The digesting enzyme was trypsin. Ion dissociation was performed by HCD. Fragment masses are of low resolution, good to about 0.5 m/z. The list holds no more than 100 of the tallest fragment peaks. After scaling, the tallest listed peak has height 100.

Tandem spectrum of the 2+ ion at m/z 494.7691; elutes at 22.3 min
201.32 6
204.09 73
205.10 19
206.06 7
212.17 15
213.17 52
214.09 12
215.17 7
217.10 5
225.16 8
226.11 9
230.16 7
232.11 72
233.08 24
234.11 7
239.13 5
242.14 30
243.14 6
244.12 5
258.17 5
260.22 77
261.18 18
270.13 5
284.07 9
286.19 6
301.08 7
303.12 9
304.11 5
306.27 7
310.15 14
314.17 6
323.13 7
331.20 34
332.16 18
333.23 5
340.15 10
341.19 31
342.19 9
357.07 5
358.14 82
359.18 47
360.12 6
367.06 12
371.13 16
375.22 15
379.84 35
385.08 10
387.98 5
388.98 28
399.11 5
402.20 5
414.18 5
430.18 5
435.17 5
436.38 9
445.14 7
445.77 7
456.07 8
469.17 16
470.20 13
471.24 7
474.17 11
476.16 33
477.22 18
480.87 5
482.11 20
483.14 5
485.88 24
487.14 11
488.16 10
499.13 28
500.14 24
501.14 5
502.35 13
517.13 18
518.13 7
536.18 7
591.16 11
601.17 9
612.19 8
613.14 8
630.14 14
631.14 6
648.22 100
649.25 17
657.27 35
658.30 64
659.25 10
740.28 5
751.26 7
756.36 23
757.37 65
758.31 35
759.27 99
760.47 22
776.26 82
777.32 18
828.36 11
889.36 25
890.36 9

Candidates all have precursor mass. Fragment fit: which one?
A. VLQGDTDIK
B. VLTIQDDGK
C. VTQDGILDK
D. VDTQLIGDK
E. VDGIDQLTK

The answer is A, VLQGDTDIK.

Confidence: 0.99
Peak assignments: y6 648.22; y7 776.26; y2 260.22; b2 213.17; y4 476.16; b3 341.19; y2-18 242.14; y8 889.36; precursor-18^2 485.88; y7 M+1 777.32; y6 M+1 649.25; y3 375.22; y5 591.16; y8 M+1 890.36; b3-18 323.13; y8^2 445.14